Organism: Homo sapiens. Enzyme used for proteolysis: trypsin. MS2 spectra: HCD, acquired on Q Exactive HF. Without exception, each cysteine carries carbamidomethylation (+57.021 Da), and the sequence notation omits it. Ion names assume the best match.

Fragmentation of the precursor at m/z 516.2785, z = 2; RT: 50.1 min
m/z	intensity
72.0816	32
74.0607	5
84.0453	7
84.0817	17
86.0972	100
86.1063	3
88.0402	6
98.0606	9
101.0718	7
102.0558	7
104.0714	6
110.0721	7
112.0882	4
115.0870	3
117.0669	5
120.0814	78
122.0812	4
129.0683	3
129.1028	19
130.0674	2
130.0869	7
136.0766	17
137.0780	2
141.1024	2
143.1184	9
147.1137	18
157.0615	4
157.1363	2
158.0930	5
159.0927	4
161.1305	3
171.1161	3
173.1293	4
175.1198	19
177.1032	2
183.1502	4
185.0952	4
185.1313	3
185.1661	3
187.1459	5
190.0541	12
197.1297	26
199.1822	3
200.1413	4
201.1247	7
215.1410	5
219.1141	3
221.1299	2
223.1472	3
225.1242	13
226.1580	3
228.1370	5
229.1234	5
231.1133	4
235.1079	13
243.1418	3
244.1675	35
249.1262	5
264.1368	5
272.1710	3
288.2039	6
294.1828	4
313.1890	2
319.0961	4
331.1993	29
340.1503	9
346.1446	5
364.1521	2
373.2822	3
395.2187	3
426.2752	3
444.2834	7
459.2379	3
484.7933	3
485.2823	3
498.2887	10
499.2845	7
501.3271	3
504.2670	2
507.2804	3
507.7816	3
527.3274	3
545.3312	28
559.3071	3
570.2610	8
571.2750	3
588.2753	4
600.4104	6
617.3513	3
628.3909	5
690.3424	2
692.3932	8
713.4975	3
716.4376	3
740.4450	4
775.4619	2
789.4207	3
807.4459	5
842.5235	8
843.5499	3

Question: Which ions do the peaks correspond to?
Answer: imm. L/I (86.10), imm. F (120.08), y2+ (244.17), y3+ (331.20), y5+ (545.33), a2+ (197.13), y1-H2O+ (129.10), y1+ (147.11), imm. K-NH3 (84.08), b2+ (225.12), b3+ (340.15), b5-H2O+ (570.26), y6+ (692.39), y4+ (444.28), a1+ (84.05), imm. Q (101.07), y1-NH3+ (130.09), int LS (201.12), imm. D (88.04), imm. T (74.06), int TL (215.14), int TL-CO (187.15), int FT (249.13), int FT-H2O (231.11), b5+ (588.28), int LS-CO (173.13), y2-H2O+ (226.16), y4-H2O+ (426.28), y5-H2O+ (527.33), y7-H2O+ (789.42), y3-H2O+ (313.19), int FT-CO (221.13), int DFT (364.15)

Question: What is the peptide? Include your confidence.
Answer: [Gln->pyro-Glu]-QLDFTLSPK (confidence 0.99)